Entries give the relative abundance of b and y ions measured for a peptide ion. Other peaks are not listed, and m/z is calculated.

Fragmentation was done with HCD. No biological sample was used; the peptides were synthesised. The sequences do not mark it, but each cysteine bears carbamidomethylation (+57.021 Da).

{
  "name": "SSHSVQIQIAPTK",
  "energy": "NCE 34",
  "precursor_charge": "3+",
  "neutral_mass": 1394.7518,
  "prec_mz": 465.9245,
  "ions": [[147.11, 29.0, "y1+"], [173.11, 1.0, "y3++"], [208.63, 2.0, "y4++"], [248.16, 13.0, "y2+"], [249.62, 2.0, "b5++"], [265.17, 1.0, "y5++"], [312.13, 11.0, "b3+"], [313.65, 8.0, "b6++"], [345.21, 100.0, "y3+"], [370.19, 4.0, "b7++"], [385.74, 1.0, "y7++"], [399.16, 18.0, "b4+"], [416.25, 54.0, "y4+"], [434.22, 1.0, "b8++"], [498.23, 20.0, "b5+"], [529.33, 38.0, "y5+"], [626.29, 57.0, "b6+"], [657.39, 18.0, "y6+"], [739.37, 12.0, "b7+"], [770.48, 6.0, "y7+"], [867.43, 5.0, "b8+"]]
}

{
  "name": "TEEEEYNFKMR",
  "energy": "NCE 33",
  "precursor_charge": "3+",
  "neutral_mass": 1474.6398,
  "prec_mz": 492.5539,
  "ions": [[175.12, 39.4, "y1+"], [231.10, 100.0, "b2+"], [291.17, 5.6, "y4++"], [306.16, 52.1, "y2+"], [348.19, 16.9, "y5++"], [360.14, 5.6, "b3+"], [429.72, 40.8, "y6++"], [434.25, 50.7, "y3+"], [494.24, 23.9, "y7++"], [558.76, 26.8, "y8++"], [581.32, 63.4, "y4+"], [623.28, 28.2, "y9++"], [687.80, 7.0, "y10++"], [695.37, 87.3, "y5+"], [858.43, 74.7, "y6+"], [987.47, 50.7, "y7+"], [1116.51, 12.7, "y8+"]]
}

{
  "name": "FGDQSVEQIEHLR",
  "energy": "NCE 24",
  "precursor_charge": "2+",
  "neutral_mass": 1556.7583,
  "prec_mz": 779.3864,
  "ions": [[175.12, 26.0, "y1+"], [205.10, 7.0, "b2+"], [288.20, 27.0, "y2+"], [320.12, 16.0, "b3+"], [425.26, 47.0, "y3+"], [448.18, 27.0, "b4+"], [512.28, 1.0, "y8++"], [535.21, 15.0, "b5+"], [554.30, 66.0, "y4+"], [555.80, 5.0, "y9++"], [619.83, 51.0, "y10++"], [634.28, 15.0, "b6+"], [667.39, 34.0, "y5+"], [677.34, 41.0, "y11++"], [705.85, 35.0, "y12++"], [763.33, 10.0, "b7+"], [795.45, 46.0, "y6+"], [891.38, 9.0, "b8+"], [924.49, 100.0, "y7+"], [1004.47, 12.0, "b9+"], [1023.56, 42.0, "y8+"], [1110.59, 51.0, "y9+"], [1133.51, 8.0, "b10+"], [1238.65, 4.0, "y10+"], [1270.57, 9.0, "b11+"], [1353.68, 2.0, "y11+"], [1383.65, 12.0, "b12+"], [1410.70, 2.0, "y12+"]]
}

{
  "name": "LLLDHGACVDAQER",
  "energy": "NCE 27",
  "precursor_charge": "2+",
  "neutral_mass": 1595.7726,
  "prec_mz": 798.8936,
  "ions": [[175.12, 13.0, "y1+"], [227.18, 27.0, "b2+"], [304.16, 1.0, "y2+"], [340.26, 2.0, "b3+"], [432.22, 4.0, "y3+"], [455.29, 7.0, "b4+"], [503.26, 50.0, "y4+"], [571.75, 100.0, "y10++"], [592.35, 28.0, "b5+"], [618.28, 14.0, "y5+"], [629.27, 48.0, "y11++"], [649.37, 12.0, "b6+"], [685.81, 81.0, "y12++"], [717.35, 11.0, "y6+"], [720.40, 12.0, "b7+"], [742.35, 25.0, "y13++"], [877.38, 28.0, "y7+"], [880.43, 6.0, "b8+"], [948.42, 25.0, "y8+"], [979.50, 5.0, "b9+"], [1005.44, 95.0, "y9+"], [1094.53, 27.0, "b10+"], [1142.50, 26.0, "y10+"], [1165.57, 4.0, "b11+"], [1257.53, 25.0, "y11+"], [1293.63, 2.0, "b12+"], [1370.61, 11.0, "y12+"], [1422.67, 7.0, "b13+"]]
}

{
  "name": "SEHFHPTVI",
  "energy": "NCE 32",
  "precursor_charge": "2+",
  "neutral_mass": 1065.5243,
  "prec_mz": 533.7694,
  "ions": [[132.10, 34.7, "y1+"], [217.08, 12.2, "b2+"], [231.17, 32.6, "y2+"], [332.22, 4.1, "y3+"], [354.14, 38.8, "b3+"], [368.16, 10.2, "b6++"], [418.69, 91.8, "b7++"], [425.73, 6.1, "y7++"], [429.27, 34.7, "y4+"], [468.22, 8.2, "b8++"], [501.21, 42.8, "b4+"], [566.33, 6.1, "y5+"], [638.27, 100.0, "b5+"], [836.37, 18.4, "b7+"], [850.46, 12.2, "y7+"], [935.44, 8.2, "b8+"]]
}

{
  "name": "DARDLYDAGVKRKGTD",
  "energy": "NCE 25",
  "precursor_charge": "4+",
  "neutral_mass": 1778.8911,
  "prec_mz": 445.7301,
  "ions": [[134.04, 4.0, "y1+"], [187.07, 2.0, "b2+"], [229.60, 3.0, "b4++"], [286.15, 2.0, "b5++"], [311.18, 4.0, "y9+++"], [343.17, 2.0, "b3+"], [349.52, 4.0, "y10+++"], [367.68, 1.0, "b6++"], [403.88, 6.0, "y11+++"], [425.19, 2.0, "b7++"], [430.75, 16.0, "y8++"], [458.20, 12.0, "b4+"], [466.27, 42.0, "y9++"], [523.78, 100.0, "y10++"], [531.95, 7.0, "y14+++"], [549.63, 1.0, "b15+++"], [555.63, 4.0, "y15+++"], [571.28, 41.0, "b5+"], [605.31, 24.0, "y11++"], [704.40, 2.0, "y6+"], [734.35, 3.0, "b6+"], [849.37, 2.0, "b7+"]]
}

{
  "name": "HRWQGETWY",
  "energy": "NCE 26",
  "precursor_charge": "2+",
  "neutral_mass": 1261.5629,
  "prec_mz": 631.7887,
  "ions": [[182.08, 25.0, "y1+"], [294.17, 25.0, "b2+"], [368.16, 37.5, "y2+"], [397.69, 18.8, "b6++"], [448.21, 81.2, "b7++"], [541.25, 93.8, "b8++"], [608.31, 31.2, "b4+"], [665.33, 6.2, "b5+"], [794.37, 50.0, "b6+"], [895.42, 100.0, "b7+"], [1081.50, 31.2, "b8+"], [1125.51, 12.5, "y8+"]]
}

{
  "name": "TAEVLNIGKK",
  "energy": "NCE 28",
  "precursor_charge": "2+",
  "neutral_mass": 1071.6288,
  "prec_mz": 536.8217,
  "ions": [[147.11, 16.8, "y1+"], [173.09, 68.4, "b2+"], [275.21, 3.2, "y2+"], [302.13, 44.2, "b3+"], [332.23, 11.6, "y3+"], [386.26, 3.2, "y7++"], [401.20, 10.5, "b4+"], [445.31, 4.2, "y4+"], [450.78, 27.4, "y8++"], [486.30, 25.3, "y9++"], [514.29, 4.2, "b5+"], [559.36, 23.2, "y5+"], [628.33, 2.1, "b6+"], [672.44, 70.5, "y6+"], [741.41, 3.2, "b7+"], [771.51, 58.9, "y7+"], [900.55, 100.0, "y8+"], [926.53, 7.4, "b9+"], [971.59, 10.5, "y9+"]]
}

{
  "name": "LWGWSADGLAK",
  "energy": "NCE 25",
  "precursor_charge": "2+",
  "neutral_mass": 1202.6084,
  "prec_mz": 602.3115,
  "ions": [[218.15, 2.0, "y2+"], [300.17, 37.0, "b2+"], [357.19, 8.0, "b3+"], [388.26, 4.0, "y4+"], [503.28, 2.0, "y5+"], [543.27, 3.0, "b4+"], [545.77, 11.0, "y10++"], [574.32, 5.0, "y6+"], [661.35, 22.0, "y7+"], [847.43, 10.0, "y8+"], [904.45, 100.0, "y9+"], [1090.53, 6.0, "y10+"]]
}